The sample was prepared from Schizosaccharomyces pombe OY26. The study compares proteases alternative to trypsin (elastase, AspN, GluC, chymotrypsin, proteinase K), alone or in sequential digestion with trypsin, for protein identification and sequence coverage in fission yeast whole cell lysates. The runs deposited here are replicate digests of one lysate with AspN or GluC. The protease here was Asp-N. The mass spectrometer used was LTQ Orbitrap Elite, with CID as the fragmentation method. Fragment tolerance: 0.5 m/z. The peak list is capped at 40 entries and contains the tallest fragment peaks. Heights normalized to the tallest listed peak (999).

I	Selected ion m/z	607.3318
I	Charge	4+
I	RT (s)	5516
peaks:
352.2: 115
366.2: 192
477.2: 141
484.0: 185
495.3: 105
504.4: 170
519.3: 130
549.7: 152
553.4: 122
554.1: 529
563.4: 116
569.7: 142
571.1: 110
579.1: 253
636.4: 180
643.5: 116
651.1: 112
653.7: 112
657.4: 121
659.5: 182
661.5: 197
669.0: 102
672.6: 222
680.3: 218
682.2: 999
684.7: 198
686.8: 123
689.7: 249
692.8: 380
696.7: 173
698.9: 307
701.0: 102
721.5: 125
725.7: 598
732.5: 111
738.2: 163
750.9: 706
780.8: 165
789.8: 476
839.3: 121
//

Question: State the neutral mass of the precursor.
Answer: Result 2425.298 Da; calc: (m/z − 1.00728) × 4.

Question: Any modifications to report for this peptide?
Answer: No reportable modification.

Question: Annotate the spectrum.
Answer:
352.2	b3
366.2	y3
477.2	y4-H2O
495.3	y4
504.4	y9 2+
636.4	b6
689.7	y12 2+
692.8	y19 3+
721.5	y6
789.8	y14 2+ or b15 2+
839.3	y15 2+

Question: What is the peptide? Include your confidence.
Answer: DVHVNANVEALEKASKLLEPLH, near certain

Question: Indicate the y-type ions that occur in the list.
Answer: y3, y4, y6, y9, y12, y15 and y19.

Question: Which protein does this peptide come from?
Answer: Inclusion body clearance protein IML2 (SPBC83.16c, O94699), residues 361 to 382.

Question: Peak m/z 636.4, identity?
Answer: m/z 636.4 represents b6, namely the first 6 residues (DVHVNA), charge 1+.

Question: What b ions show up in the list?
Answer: b3 and b6.